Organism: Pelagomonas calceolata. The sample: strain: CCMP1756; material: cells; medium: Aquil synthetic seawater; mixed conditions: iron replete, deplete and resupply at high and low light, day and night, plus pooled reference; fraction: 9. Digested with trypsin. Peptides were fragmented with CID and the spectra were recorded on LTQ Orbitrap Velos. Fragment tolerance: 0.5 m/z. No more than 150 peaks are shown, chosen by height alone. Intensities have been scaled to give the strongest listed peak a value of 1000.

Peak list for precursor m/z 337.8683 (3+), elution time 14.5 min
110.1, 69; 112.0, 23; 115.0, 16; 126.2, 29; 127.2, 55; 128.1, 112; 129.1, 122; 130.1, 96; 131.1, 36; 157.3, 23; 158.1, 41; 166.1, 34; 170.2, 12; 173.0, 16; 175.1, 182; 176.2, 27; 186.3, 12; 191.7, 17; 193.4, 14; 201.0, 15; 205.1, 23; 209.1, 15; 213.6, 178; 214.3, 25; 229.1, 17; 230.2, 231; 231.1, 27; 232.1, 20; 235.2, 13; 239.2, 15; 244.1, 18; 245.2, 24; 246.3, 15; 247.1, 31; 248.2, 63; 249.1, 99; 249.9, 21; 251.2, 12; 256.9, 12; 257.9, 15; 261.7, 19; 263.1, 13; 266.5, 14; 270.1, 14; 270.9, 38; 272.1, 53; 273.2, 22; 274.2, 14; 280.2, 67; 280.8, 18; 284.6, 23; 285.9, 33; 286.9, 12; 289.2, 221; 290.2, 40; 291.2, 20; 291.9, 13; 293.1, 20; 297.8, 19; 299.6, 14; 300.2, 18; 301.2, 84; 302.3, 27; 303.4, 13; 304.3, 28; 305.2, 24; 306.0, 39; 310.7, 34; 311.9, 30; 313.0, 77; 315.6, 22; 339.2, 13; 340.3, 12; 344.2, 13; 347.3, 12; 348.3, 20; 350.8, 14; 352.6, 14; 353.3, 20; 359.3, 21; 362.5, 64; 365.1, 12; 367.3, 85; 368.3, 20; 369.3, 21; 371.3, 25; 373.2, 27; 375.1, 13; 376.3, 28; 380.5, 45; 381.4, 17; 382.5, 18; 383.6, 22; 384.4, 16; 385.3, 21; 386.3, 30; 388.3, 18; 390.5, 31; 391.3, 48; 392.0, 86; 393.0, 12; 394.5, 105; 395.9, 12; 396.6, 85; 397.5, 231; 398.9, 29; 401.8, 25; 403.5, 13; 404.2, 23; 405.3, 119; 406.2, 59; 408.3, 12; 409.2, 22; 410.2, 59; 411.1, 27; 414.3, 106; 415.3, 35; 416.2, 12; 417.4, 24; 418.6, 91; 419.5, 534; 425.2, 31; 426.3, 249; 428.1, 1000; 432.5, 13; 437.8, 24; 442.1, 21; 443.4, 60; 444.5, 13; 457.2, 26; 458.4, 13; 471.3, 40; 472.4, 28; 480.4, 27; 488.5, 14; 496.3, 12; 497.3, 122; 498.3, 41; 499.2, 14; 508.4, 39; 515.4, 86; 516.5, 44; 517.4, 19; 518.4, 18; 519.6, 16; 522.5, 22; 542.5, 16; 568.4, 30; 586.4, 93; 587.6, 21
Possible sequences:
1. [+229.1629]-ALTAHNR 0.99
Modifications: a TMT 6/10/11-plex tag on the N-terminus; Formula: C40[13C]4H75N14[15N]O12; Share of listed intensity explained: 28%; Bond coverage: 6 of 6; Neutral mass: 1010.583 Da; Order taken from the database: none
Identified fragments: [(110.1, "H immonium"), (175.1, "y1+"), (213.6, "y3++"), (249.1, "y4++"), (289.2, "y2+"), (301.2, "b1+"), (414.3, "b2+"), (415.3, "b2+ isotope"), (419.5, "b6++"), (426.3, "y3+"), (497.3, "y4+ or b3-H2O+"), (515.4, "b3+"), (586.4, "b4+"), (587.6, "b4+ isotope")]